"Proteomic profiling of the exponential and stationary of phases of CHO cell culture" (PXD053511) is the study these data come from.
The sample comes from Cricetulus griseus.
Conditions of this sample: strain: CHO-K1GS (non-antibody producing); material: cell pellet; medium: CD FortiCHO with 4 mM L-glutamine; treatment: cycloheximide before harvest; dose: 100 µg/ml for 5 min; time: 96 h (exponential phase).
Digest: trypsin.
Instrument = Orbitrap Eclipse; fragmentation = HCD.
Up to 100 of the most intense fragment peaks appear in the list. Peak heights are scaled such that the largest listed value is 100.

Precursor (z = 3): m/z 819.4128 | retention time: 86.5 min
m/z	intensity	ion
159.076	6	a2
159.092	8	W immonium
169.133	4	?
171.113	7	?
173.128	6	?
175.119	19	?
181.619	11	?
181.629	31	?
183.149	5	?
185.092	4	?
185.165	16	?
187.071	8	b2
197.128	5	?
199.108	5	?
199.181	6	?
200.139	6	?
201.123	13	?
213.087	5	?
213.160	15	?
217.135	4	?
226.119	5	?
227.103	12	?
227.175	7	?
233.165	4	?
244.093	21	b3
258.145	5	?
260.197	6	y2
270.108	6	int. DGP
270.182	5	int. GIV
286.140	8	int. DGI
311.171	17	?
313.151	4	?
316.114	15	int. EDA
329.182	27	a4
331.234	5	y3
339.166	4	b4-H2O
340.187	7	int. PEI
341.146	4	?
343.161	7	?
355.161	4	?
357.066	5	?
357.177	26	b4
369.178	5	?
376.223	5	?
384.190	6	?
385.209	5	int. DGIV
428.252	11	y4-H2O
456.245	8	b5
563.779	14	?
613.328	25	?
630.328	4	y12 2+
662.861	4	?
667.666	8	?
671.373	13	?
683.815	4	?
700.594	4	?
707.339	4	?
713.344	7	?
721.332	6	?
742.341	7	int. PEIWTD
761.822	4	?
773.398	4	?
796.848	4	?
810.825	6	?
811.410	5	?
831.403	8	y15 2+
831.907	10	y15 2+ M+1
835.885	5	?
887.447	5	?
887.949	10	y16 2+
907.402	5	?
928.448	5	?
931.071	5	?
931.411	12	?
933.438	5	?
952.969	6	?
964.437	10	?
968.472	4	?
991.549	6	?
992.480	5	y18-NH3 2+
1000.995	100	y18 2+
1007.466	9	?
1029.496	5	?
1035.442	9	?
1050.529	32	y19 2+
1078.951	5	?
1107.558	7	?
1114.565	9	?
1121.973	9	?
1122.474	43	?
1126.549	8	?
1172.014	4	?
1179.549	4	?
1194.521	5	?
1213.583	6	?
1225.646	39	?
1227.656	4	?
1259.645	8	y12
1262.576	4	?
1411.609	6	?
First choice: ADGIVPEIWTDGPKDTSVEDALK
Confidence in the match: 90%
Molecular formula: C108H170N26O39
Monoisotopic mass: 2455.2118 Da
Error: +1.9 ppm
Intensity explained: 37%
Backbone bonds with an ion: 9 of 22
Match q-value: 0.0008
Taxon: Cricetulus griseus